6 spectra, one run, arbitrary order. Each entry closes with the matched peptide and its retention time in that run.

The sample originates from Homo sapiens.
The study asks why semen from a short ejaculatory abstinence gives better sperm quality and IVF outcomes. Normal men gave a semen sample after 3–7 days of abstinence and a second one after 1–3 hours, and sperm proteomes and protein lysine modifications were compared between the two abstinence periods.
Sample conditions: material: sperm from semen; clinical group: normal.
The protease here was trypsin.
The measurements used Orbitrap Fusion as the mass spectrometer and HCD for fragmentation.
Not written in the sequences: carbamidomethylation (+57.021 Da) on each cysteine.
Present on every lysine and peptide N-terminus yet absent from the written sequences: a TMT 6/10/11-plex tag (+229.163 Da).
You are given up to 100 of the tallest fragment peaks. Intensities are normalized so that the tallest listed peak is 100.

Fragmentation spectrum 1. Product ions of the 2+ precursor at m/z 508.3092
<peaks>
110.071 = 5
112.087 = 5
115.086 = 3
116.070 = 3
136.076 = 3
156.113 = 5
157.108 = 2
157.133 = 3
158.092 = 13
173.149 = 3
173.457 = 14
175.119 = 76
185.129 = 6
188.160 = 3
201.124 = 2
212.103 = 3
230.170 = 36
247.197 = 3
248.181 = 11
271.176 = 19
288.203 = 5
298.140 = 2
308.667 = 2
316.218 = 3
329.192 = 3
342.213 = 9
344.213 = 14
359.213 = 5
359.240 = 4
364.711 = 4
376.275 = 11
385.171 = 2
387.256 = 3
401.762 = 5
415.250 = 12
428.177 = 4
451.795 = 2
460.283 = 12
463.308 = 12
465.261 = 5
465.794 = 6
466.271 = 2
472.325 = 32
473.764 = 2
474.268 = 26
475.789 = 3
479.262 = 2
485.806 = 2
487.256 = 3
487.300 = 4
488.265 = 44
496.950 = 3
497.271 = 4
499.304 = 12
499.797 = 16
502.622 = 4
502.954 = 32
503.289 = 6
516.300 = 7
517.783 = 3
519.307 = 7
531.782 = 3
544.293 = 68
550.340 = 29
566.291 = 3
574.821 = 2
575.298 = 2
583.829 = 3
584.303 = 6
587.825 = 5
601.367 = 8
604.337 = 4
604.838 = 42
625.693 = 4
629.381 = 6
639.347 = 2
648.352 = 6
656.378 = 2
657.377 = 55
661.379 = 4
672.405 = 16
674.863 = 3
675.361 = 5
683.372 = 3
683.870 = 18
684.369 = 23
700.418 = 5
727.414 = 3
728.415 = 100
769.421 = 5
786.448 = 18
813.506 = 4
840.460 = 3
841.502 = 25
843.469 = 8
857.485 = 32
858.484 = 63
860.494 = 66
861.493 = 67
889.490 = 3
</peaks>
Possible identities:
* NAEIALR | very strong, 99%
Explained peaks: [(112.087, "imm(R-NH3)"), (157.108, "y1-H2O"), (158.092, "y1-NH3"), (175.119, "y1"), (230.170, "tag ion"), (271.176, "y2-NH3"), (288.203, "y2"), (316.218, "a1"), (342.213, "y3-NH3"), (344.213, "b1"), (359.240, "y3"), (387.256, "a2"), (415.250, "b2"), (472.325, "y4"), (499.304, "p-H2O²⁺"), (499.797, "p-NH3²⁺"), (516.300, "a3"), (544.293, "b3"), (601.367, "y5"), (629.381, "a4"), (657.377, "b4"), (672.405, "y6"), (700.418, "a5"), (728.415, "b5"), (813.506, "a6"), (841.502, "b6")]
Retention time: 17.7 min

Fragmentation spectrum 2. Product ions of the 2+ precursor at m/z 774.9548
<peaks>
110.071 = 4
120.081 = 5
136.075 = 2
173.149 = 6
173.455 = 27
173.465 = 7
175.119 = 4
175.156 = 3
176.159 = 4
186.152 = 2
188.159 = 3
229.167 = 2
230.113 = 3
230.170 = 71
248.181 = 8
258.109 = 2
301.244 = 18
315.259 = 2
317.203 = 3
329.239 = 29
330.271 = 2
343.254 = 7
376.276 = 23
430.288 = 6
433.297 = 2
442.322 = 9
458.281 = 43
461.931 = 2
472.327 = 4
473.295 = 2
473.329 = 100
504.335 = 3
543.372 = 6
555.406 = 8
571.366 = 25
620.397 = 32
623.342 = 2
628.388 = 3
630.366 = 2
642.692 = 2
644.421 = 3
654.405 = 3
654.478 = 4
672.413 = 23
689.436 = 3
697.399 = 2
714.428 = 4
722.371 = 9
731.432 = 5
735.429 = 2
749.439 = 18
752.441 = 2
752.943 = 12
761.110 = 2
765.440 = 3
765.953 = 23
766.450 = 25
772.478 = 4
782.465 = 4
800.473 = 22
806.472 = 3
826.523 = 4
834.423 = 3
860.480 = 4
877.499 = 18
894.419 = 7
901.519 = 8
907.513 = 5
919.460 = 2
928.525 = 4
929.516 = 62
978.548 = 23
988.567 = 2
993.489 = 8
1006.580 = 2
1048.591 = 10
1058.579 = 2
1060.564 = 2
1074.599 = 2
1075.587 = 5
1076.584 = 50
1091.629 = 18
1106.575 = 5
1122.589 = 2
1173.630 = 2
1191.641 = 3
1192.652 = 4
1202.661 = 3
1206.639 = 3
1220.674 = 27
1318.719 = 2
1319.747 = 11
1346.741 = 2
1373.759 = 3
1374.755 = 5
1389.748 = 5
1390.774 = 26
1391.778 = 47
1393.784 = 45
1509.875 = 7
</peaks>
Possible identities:
* VELTQEFPK | very strong, 99%
Explained peaks: [(120.081, "imm(F)"), (230.113, "internal-TQ"), (230.170, "tag ion"), (258.109, "internal-QE"), (301.244, "a1"), (329.239, "b1"), (376.276, "y1"), (430.288, "a2"), (458.281, "b2"), (473.329, "y2"), (543.372, "a3"), (571.366, "b3"), (620.397, "y3"), (644.421, "a4"), (654.405, "b4-H2O"), (672.413, "b4"), (731.432, "y4-H2O"), (749.439, "y4"), (765.953, "p-H2O²⁺"), (766.450, "p-NH3²⁺"), (772.478, "a5"), (782.465, "b5-H2O"), (800.473, "b5"), (860.480, "y5-NH3"), (877.499, "y5"), (901.519, "a6"), (929.516, "b6"), (978.548, "y6"), (1048.591, "a7"), (1058.579, "b7-H2O"), (1074.599, "y7-NH3"), (1076.584, "b7"), (1091.629, "y7"), (1173.630, "b8"), (1202.661, "y8-H2O"), (1220.674, "y8")]
Retention time: 25.8 min

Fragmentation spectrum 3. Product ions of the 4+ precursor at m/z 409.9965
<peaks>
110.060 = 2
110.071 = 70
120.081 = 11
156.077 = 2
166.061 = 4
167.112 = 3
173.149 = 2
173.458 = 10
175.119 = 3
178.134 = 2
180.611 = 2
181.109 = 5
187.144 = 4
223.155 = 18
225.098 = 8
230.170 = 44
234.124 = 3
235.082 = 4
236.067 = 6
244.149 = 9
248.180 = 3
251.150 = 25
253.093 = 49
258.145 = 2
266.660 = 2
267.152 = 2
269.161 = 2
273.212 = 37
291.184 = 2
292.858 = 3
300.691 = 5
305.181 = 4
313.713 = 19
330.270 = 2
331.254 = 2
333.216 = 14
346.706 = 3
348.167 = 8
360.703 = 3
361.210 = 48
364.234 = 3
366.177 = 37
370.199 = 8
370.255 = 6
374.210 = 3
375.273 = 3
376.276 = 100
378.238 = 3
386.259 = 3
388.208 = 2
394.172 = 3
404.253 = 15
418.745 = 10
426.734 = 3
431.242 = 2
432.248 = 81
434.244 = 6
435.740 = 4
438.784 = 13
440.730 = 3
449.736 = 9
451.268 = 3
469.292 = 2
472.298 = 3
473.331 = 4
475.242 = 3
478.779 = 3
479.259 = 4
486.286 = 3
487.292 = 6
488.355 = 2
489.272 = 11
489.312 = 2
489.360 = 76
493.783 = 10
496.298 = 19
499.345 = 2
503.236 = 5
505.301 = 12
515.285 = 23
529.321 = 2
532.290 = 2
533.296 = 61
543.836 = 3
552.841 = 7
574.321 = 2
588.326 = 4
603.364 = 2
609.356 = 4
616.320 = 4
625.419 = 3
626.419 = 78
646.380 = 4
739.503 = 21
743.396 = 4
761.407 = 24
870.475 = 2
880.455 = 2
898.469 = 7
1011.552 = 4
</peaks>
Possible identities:
* MATLDHLHLK | very strong, 99%
Explained peaks: [(110.071, "imm(H)"), (223.155, "internal-HL-CO"), (225.098, "internal-DH-CO"), (230.170, "tag ion"), (251.150, "internal-HL"), (253.093, "internal-DH"), (292.858, "y5³⁺"), (313.713, "y3²⁺"), (333.216, "a1"), (361.210, "b1"), (364.234, "internal-LHL"), (366.177, "internal-LDH"), (370.255, "y4²⁺"), (376.276, "y1"), (388.208, "internal-HLH"), (404.253, "a2"), (432.248, "b2"), (438.784, "y5²⁺"), (440.730, "b6-H2O²⁺"), (449.736, "b6²⁺"), (479.259, "internal-LDHL"), (487.292, "y6-H2O²⁺"), (489.360, "y2"), (496.298, "y6²⁺"), (503.236, "internal-DHLH"), (505.301, "a3"), (515.285, "b3-H2O"), (533.296, "b3"), (543.836, "y7-H2O²⁺"), (552.841, "y7²⁺"), (603.364, "y8²⁺"), (626.419, "y3"), (646.380, "b4"), (739.503, "y4"), (743.396, "b5-H2O"), (761.407, "b5"), (870.475, "a6"), (880.455, "b6-H2O"), (898.469, "b6"), (1011.552, "b7")]
Retention time: 22.7 min

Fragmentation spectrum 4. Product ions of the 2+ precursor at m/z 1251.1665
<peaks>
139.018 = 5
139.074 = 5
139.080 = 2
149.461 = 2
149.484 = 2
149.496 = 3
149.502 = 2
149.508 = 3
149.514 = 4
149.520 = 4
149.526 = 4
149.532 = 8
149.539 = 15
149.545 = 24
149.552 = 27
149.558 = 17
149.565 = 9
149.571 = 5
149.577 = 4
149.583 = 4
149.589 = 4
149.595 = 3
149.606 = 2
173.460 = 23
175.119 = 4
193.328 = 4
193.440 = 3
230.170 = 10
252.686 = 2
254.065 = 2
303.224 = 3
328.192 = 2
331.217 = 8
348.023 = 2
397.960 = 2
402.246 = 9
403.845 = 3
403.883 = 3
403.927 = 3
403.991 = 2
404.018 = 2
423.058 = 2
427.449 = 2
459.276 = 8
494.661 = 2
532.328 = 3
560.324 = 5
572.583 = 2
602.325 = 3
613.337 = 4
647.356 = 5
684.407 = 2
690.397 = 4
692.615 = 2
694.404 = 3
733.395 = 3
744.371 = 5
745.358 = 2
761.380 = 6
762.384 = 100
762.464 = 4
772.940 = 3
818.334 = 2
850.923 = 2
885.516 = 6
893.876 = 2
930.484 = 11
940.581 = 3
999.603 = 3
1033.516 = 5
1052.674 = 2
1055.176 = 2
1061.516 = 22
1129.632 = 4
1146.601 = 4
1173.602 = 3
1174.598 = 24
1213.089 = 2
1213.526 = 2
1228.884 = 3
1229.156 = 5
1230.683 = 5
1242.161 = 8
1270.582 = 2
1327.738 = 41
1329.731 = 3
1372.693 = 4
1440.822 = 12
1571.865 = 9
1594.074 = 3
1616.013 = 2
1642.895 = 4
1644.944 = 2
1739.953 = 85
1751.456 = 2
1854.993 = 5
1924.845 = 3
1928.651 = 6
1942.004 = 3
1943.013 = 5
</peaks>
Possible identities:
* TQTSDPAMLPTMIGLLAEAGVR | very strong, 99%
Explained peaks: [(175.119, "y1"), (230.170, "tag ion"), (303.224, "a1"), (331.217, "b1"), (402.246, "y4"), (459.276, "b2"), (532.328, "a3"), (560.324, "b3"), (602.325, "y6"), (613.337, "internal-PTMIGL"), (647.356, "b4"), (744.371, "b5-H2O"), (745.358, "b5-NH3"), (762.384, "b5"), (885.516, "y9"), (1033.516, "a8"), (1061.516, "b8"), (1129.632, "y11"), (1146.601, "a9"), (1174.598, "b9"), (1230.683, "y12"), (1242.161, "p-H2O²⁺"), (1327.738, "y13"), (1372.693, "b11"), (1440.822, "y14"), (1571.865, "y15"), (1642.895, "y16"), (1739.953, "y17"), (1854.993, "y18"), (1942.004, "y19"), (1943.013, "y19 isotope")]
Retention time: 37.6 min

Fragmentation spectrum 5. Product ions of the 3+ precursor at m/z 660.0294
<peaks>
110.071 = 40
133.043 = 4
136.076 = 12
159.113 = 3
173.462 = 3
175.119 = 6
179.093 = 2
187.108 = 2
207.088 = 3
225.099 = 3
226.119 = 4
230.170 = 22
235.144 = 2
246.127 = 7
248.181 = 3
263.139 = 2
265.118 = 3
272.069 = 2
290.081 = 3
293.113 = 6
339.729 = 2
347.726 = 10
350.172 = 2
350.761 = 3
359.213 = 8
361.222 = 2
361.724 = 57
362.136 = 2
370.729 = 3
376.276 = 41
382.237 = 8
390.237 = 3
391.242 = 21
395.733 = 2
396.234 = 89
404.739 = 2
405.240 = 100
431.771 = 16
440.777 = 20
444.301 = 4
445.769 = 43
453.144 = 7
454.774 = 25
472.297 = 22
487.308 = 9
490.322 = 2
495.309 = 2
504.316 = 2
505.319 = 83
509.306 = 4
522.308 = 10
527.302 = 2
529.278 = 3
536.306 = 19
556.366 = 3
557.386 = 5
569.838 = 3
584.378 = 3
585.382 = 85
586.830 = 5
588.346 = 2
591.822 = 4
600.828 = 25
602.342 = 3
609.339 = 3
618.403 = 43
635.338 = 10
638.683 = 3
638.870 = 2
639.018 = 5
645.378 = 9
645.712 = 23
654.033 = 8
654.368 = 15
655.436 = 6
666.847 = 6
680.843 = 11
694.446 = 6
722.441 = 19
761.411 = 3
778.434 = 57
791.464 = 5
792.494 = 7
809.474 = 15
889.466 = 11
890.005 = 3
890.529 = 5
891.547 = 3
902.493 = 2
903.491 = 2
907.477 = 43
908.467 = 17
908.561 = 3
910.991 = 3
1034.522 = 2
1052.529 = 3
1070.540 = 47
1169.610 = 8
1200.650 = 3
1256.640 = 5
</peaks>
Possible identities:
* EILHSVYECIEK | very strong, 99%
Explained peaks: [(110.071, "imm(H)"), (133.043, "imm(C(cam))"), (136.076, "imm(Y)"), (159.113, "internal-SV-CO"), (187.108, "internal-SV"), (207.088, "internal-HS-H2O"), (225.099, "internal-HS"), (230.170, "tag ion"), (235.144, "internal-VY-CO"), (263.139, "internal-VY"), (265.118, "internal-YE-CO"), (272.069, "internal-EC-H2O"), (290.081, "internal-EC"), (293.113, "internal-YE"), (350.172, "internal-SVY"), (359.213, "b1"), (361.724, "b4²⁺"), (376.276, "y1"), (396.234, "b5-H2O²⁺"), (405.240, "b5²⁺"), (444.301, "a2"), (445.769, "b6-H2O²⁺"), (453.144, "internal-YEC"), (454.774, "b6²⁺"), (472.297, "b2"), (487.308, "y2-H2O"), (505.319, "y2"), (527.302, "b7-H2O²⁺"), (536.306, "b7²⁺"), (557.386, "a3"), (585.382, "b3"), (591.822, "b8-H2O²⁺"), (600.828, "b8²⁺"), (618.403, "y3"), (654.033, "p-H2O³⁺"), (654.368, "p-H2O³⁺ isotope"), (680.843, "b9²⁺"), (694.446, "a4"), (722.441, "b4"), (761.411, "y4-NH3"), (778.434, "y4"), (791.464, "b5-H2O"), (809.474, "b5"), (889.466, "y5-H2O"), (890.529, "b6-H2O"), (907.477, "y5"), (1052.529, "y6-H2O"), (1070.540, "y6"), (1169.610, "y7"), (1200.650, "b8"), (1256.640, "y8")]
Retention time: 26.8 min

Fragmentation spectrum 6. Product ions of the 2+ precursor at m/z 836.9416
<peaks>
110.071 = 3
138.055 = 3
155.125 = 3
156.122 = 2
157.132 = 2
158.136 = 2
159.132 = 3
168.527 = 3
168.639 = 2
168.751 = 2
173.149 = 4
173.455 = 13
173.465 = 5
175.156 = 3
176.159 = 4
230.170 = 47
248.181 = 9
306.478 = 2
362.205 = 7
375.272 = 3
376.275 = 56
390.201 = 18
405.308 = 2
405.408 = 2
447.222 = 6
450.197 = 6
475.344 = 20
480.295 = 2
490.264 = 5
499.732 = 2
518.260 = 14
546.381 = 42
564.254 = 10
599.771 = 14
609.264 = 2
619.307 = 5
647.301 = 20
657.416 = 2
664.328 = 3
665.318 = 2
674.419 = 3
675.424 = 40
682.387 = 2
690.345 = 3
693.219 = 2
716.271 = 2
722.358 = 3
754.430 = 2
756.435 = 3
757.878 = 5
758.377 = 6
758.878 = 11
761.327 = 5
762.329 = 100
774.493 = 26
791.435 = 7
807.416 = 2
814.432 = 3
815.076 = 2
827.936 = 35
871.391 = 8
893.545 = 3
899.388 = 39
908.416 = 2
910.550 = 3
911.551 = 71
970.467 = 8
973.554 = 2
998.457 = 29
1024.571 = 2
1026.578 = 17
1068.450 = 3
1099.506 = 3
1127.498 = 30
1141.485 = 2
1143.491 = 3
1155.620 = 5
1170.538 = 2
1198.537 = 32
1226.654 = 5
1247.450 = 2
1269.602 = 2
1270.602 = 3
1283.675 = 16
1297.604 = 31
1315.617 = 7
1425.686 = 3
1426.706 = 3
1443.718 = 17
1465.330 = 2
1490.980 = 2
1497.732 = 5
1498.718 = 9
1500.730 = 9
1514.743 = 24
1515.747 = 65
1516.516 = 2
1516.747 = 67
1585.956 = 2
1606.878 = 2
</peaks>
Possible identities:
* CGAEDHVEAVK | very strong, 99%
Explained peaks: [(110.071, "imm(H)"), (230.170, "tag ion"), (362.205, "a1"), (376.275, "y1"), (390.201, "b1"), (447.222, "b2"), (450.197, "b6²⁺"), (475.344, "y2"), (490.264, "a3"), (499.732, "b7²⁺"), (518.260, "b3"), (546.381, "y3"), (564.254, "b8²⁺"), (599.771, "b9²⁺"), (619.307, "a4"), (647.301, "b4"), (657.416, "y4-H2O"), (675.424, "y4"), (762.329, "b5"), (774.493, "y5"), (827.936, "p-H2O²⁺"), (871.391, "a6"), (893.545, "y6-H2O"), (899.388, "b6"), (911.551, "y6"), (970.467, "a7"), (998.457, "b7"), (1026.578, "y7"), (1099.506, "a8"), (1127.498, "b8"), (1155.620, "y8"), (1170.538, "a9"), (1198.537, "b9"), (1226.654, "y9"), (1269.602, "a10"), (1270.602, "a10 isotope"), (1283.675, "y10"), (1297.604, "b10")]
Retention time: 14.3 min